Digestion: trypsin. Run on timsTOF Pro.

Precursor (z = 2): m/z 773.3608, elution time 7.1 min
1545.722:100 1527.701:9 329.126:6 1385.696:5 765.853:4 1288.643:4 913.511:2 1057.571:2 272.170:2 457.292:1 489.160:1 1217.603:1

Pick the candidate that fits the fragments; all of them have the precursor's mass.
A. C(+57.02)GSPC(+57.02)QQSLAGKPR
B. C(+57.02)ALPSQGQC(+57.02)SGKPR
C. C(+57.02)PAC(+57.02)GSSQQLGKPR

C, i.e. C(+57.02)PAC(+57.02)GSSQQLGKPR. b and y ions with a match: 3 for A, 3 for B and 9 for C.

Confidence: 0.99
Peak assignments: 1545.722 = parent | 329.126 = b3 | 1385.696 = y13 | 1288.643 = y12 | 913.511 = y8 | 1057.571 = y10 | 272.170 = y2 | 457.292 = y4 | 489.160 = b4 | 1217.603 = y11